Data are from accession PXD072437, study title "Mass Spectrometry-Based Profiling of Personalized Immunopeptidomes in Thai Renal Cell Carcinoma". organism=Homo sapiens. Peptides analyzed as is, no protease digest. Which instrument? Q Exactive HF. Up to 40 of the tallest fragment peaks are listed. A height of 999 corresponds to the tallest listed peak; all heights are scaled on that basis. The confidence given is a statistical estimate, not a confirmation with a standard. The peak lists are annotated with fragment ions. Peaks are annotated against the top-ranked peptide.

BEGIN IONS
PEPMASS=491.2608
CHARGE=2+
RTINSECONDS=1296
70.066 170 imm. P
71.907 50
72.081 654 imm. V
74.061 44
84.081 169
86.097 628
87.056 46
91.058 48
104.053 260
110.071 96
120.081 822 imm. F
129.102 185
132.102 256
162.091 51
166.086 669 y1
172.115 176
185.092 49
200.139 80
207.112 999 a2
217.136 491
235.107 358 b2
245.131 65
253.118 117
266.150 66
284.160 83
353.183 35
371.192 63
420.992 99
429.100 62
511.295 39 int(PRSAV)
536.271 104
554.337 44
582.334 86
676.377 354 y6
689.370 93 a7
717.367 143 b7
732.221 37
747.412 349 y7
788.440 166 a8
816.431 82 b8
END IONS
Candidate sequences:
- SFAPRSAVF | 98%
Modifications: none; Cleavages seen: 4 of 8; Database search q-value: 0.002; Protein match: Homeobox protein Hox-D9 (HOXD9, P28356); Location: 67-75; Taxon: Homo sapiens; Precursor neutral mass: 980.507 Da; Order not shown by the fragments: S1-F2, P4-A7